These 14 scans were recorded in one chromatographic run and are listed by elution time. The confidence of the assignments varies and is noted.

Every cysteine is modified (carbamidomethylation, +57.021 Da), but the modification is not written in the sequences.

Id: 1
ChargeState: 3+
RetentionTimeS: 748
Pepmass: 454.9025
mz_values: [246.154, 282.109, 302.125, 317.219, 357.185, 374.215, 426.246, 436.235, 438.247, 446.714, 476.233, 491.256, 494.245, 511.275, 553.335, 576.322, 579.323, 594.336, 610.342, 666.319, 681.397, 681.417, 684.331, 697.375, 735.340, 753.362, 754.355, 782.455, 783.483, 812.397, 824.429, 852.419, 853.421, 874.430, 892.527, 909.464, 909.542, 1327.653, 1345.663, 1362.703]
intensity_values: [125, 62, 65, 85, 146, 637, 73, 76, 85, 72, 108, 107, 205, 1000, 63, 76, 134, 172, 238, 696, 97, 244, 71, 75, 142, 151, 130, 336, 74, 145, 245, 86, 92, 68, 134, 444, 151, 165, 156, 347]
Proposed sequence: ERPAPDSVHQAR
Match confidence: 99%
Peaks accounted for: y2 at 246.154 | y3-17 at 357.185 | y3 at 374.215 | b4-18 at 436.235 | y8-17^2 at 446.714 | y4-17 at 494.245 | y4 at 511.275 | y5 at 610.342 | b6 at 666.319 | y6 at 697.375 | b7-18 at 735.340 | b7 at 753.362 | y7 at 812.397 | a8 at 824.429 | b8 at 852.419 | b8 13C at 853.421 | y8 at 909.464

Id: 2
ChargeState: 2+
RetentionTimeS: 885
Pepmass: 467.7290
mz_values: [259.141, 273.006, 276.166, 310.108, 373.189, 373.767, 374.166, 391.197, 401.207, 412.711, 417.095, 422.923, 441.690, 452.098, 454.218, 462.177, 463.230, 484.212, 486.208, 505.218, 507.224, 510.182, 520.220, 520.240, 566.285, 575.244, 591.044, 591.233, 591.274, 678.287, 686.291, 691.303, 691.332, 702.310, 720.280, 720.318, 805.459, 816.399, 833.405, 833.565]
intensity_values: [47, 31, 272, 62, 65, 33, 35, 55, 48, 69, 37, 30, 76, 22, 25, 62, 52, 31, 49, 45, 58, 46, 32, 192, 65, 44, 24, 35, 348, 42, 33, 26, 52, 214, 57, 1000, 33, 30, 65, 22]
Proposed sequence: TLEAEDTR
Match confidence: 99%
Peaks accounted for: y2-17 at 259.141 | y2 at 276.166 | y3-18 at 373.189 | y3-17 at 374.166 | y3 at 391.197 | y4 at 520.240 | y5 at 591.274 | y6-18 at 702.310 | y6 at 720.318 | y7 at 833.405

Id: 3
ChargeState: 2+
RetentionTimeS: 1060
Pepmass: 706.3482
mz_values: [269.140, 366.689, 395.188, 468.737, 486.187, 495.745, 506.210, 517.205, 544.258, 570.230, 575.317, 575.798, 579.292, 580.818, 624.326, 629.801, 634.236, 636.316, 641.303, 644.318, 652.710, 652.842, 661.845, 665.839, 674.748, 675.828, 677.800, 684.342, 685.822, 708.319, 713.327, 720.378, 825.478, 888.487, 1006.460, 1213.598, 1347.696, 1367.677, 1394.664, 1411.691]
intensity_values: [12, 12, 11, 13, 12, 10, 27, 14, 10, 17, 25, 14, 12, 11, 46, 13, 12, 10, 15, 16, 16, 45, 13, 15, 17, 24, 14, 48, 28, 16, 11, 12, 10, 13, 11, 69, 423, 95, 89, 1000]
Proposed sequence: TPGHMEAIRPM(+15.99)R
Match confidence: 70%
Competing matches: TPGHM(+15.99)EAIRPMR (confidence 20%)
Peaks accounted for (best match): b5-18 at 506.210 | y4 at 575.317 | y7 at 888.487 | y10 at 1213.598 | precursor at 1411.691

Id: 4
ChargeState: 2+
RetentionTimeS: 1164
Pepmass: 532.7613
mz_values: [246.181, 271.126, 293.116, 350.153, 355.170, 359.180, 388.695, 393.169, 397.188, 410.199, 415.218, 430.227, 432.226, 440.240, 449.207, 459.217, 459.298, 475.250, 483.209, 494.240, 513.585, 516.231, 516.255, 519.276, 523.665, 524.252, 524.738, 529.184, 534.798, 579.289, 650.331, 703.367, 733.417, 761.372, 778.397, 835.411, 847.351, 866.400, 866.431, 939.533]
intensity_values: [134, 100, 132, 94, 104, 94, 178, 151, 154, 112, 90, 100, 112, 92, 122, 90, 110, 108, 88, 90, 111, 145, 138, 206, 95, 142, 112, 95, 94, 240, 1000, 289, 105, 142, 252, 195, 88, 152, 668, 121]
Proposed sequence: GATGQAFADAR
Match confidence: 99%
Peaks accounted for: b5-18 at 397.188 | y4 at 432.226 | precursor-17^2 at 524.252 | y5 at 579.289 | y6 at 650.331 | y7-17 at 761.372 | y7 at 778.397 | y8 at 835.411

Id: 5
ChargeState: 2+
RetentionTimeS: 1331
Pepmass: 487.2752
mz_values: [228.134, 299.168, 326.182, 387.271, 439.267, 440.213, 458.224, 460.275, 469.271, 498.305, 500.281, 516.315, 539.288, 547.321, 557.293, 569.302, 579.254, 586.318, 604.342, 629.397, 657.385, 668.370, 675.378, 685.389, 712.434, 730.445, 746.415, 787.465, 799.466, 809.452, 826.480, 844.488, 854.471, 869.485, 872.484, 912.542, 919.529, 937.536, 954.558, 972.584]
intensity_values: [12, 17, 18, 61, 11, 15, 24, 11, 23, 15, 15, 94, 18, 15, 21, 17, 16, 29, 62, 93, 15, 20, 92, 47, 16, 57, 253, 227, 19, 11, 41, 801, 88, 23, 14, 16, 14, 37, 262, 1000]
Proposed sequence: NIAAGSIATR
Match confidence: 90%
Peaks accounted for: b2 at 228.134 | b3 at 299.168 | y5 at 547.321 | y6 at 604.342 | y7 at 675.378 | y8 at 746.415
Apparently also in the isolation window: KGGTLEVIR [z=2] - y3 at 387.271 | y4 at 516.315 | b6 at 586.318 | y5 at 629.397 | b7 at 685.389 | y6 at 730.445 | y7 at 787.465 | y8 at 844.488

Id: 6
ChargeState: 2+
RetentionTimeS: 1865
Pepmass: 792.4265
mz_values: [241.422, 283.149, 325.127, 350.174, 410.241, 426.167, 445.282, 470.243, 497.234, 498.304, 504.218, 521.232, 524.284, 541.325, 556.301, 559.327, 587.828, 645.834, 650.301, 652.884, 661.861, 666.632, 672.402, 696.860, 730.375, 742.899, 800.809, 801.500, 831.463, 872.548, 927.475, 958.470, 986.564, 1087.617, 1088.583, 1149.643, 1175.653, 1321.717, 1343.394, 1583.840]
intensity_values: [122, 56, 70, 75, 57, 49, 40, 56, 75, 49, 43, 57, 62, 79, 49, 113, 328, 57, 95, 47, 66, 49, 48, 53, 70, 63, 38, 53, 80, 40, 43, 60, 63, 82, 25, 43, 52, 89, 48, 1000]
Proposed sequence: VYFSTDAKINGGALK
Match confidence: 99%
Peaks accounted for: y5 at 445.282 | b4 at 497.234 | y6 at 559.327 | y12^2 at 587.828 | y7 at 672.402 | y14^2 at 742.899 | y10 at 986.564 | y11 at 1087.617 | y13 at 1321.717 | precursor at 1583.840

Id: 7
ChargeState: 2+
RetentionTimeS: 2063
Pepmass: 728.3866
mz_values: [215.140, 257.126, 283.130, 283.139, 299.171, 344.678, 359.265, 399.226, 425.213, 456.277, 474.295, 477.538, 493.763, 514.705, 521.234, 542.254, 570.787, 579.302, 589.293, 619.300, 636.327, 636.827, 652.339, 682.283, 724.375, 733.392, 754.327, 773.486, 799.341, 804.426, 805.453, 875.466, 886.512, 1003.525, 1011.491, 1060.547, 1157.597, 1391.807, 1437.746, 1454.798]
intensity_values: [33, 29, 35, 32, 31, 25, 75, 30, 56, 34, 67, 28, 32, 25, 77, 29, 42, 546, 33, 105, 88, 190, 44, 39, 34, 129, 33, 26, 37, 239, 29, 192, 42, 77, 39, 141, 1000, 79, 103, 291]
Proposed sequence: ALNPGQAACVDVLK
Match confidence: 99%
Peaks accounted for: int GQA at 257.126 | int PGQ at 283.139 | b3 at 299.171 | y3 at 359.265 | int PGQAA at 425.213 | y4-18 at 456.277 | y4 at 474.295 | y11-17^2 at 570.787 | y11^2 at 579.302 | y12^2 at 636.327 | b7 at 652.339 | y6 at 733.392 | y7 at 804.426 | y8 at 875.466 | y9 at 1003.525 | y10 at 1060.547 | y11 at 1157.597

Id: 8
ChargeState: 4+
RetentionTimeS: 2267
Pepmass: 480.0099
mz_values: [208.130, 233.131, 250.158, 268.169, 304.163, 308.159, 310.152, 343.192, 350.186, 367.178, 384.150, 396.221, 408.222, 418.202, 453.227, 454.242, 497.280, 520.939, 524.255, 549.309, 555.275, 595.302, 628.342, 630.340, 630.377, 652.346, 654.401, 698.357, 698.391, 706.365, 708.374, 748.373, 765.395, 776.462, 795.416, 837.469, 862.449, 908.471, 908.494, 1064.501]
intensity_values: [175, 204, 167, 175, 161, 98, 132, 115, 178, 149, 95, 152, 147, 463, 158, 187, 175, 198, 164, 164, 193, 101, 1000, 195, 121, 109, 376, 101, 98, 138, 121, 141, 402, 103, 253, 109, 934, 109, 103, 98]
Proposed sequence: LMLHAASLAFPHPLGGER
Match confidence: 90%
Peaks accounted for: y2 at 304.163 | y4 at 418.202 | int MLHA at 453.227 | y6 at 628.342 | b7-18 at 706.365 | y7-17 at 748.373 | y7 at 765.395 | b8 at 837.469 | y8 at 862.449 | b9 at 908.494

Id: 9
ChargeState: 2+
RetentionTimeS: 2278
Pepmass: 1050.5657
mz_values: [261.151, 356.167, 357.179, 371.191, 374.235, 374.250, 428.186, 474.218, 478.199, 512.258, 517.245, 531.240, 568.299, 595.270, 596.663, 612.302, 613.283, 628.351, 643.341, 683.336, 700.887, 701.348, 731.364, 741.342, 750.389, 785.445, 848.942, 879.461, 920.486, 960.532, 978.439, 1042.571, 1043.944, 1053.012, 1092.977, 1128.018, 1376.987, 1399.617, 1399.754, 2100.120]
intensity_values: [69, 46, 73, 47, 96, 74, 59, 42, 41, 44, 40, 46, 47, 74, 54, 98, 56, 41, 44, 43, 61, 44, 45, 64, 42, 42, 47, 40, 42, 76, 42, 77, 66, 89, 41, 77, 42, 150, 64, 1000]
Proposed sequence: QEVSSVAGPVSVGSSELIINK
Match confidence: 90%
Peaks accounted for: y2 at 261.151 | b3 at 357.179 | y3 at 374.235 | b5 at 531.240 | b6-18 at 612.302 | b6-17 at 613.283 | b7-18 at 683.336 | b7 at 701.348 | b8-17 at 741.342 | y16^2 at 785.445 | y9 at 960.532 | y10-17 at 1042.571 | y14 at 1399.754 | precursor at 2100.120

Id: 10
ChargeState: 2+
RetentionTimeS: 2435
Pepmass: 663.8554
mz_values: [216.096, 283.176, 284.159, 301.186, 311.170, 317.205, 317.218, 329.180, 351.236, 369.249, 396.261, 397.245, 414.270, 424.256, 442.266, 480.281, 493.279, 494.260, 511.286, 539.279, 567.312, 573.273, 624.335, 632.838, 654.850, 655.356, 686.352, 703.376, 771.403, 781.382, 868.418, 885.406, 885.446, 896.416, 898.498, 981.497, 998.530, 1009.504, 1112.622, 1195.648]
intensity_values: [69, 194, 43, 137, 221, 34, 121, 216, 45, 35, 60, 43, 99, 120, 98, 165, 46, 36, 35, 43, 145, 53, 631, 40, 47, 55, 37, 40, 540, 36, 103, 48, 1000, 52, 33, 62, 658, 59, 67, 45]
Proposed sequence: GGTLLNFGSYGLK
Match confidence: 99%
Peaks accounted for: b3 at 216.096 | a4 at 301.186 | b4-18 at 311.170 | y3 at 317.218 | b4 at 329.180 | a5 at 414.270 | b5-18 at 424.256 | b5 at 442.266 | y4 at 480.281 | b6-17 at 539.279 | y5 at 567.312 | y6 at 624.335 | precursor-18^2 at 654.850 | precursor-18^2 13C at 655.356 | b7-17 at 686.352 | b7 at 703.376 | y7 at 771.403 | y8-17 at 868.418 | y8 at 885.446 | y9-17 at 981.497 | y9 at 998.530

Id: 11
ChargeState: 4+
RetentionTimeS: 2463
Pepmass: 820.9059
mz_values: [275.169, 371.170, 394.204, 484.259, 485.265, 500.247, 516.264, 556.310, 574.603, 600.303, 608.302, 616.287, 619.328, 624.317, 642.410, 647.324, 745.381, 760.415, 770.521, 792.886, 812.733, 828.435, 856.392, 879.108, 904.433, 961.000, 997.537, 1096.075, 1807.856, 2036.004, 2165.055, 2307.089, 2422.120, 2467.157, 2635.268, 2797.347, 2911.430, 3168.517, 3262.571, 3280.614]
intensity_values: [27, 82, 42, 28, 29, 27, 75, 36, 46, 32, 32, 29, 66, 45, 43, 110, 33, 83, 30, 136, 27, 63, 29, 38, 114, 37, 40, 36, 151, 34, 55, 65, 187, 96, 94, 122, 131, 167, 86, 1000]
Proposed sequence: LPCLYLVDSGGANLPHQAEVFPDRDHFGR
Match confidence: 90%
Peaks accounted for: b3 at 371.170 | y6^2 at 394.204 | b4 at 484.259 | y8^2 at 500.247 | y4 at 516.264 | a5 at 619.328 | b5 at 647.324 | b6 at 760.415 | y15^2 at 904.433 | y15 at 1807.856 | b19 at 2036.004 | y21 at 2307.089 | y22 at 2422.120 | y25 at 2797.347 | precursor at 3280.614

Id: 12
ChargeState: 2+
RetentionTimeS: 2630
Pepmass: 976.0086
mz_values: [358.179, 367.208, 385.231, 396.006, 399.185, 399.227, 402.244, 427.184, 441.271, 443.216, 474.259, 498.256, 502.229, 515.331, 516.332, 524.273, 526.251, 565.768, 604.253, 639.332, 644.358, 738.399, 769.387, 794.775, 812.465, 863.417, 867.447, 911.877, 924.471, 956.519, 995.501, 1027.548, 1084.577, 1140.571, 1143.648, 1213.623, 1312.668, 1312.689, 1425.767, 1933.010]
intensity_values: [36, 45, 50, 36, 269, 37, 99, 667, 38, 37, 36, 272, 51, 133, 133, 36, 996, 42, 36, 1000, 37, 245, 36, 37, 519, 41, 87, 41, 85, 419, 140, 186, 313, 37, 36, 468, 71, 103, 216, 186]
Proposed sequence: (-17.03)-QSDLVIVEGAGSPAEINLR
Match confidence: 99%
Peaks accounted for: a4 at 399.185 | int IVEG at 399.227 | y3 at 402.244 | b4 at 427.184 | int DLVI at 441.271 | a5 at 498.256 | y4 at 515.331 | b5 at 526.251 | b6 at 639.332 | b7 at 738.399 | y7 at 812.465 | b8 at 867.447 | b9 at 924.471 | y9 at 956.519 | b10 at 995.501 | y10 at 1027.548 | y11 at 1084.577 | y12 at 1213.623 | y13 at 1312.689 | y14 at 1425.767

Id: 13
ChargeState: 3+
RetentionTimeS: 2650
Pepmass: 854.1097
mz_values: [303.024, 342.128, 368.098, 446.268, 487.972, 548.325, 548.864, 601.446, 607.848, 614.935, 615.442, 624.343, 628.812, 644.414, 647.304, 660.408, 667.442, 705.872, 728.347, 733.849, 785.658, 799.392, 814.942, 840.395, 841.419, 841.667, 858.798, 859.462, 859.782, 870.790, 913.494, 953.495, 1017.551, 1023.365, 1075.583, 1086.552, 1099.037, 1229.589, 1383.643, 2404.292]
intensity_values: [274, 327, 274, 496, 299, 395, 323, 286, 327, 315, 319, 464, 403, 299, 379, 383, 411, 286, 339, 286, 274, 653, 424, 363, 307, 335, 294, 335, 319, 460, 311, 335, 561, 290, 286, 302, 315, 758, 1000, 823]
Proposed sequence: RSEQQAASLEETAAALDEITATVR
Match confidence: 60%
Peaks accounted for: y4 at 446.268 | y6 at 660.408 | b14-17^2 at 728.347 | b8-18 at 840.395 | b9-18 at 953.495 | y9 at 1017.551 | b11 at 1229.589 | b13-18 at 1383.643

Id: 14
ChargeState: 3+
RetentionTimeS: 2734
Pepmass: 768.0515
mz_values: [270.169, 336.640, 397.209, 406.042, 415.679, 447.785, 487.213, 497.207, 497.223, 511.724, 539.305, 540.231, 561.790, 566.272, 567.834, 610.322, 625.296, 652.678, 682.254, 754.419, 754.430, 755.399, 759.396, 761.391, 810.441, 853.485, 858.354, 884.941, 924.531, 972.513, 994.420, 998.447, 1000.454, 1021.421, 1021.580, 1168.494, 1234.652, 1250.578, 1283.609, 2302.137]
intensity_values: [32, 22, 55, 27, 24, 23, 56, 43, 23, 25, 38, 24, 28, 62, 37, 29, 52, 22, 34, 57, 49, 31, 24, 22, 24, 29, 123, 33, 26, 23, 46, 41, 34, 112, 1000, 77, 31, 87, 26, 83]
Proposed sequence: AMFHADNAYFLPAVEILSHR
Match confidence: 90%
Peaks accounted for: int PAVE at 397.209 | b4 at 487.213 | b5-18 at 540.231 | y10^2 at 567.834 | y6 at 754.419 | y7 at 853.485 | b8 at 858.354 | y8 at 924.531 | b9 at 1021.421 | y9 at 1021.580 | b10 at 1168.494 | precursor at 2302.137

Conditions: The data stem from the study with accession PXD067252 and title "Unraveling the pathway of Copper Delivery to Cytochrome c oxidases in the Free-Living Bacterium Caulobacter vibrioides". Organism: Caulobacter vibrioides NA1000. Recorded for this sample: strain: NA1000; material: whole cells. Proteins were cut into peptides with trypsin. Instrument used: timsTOF Pro.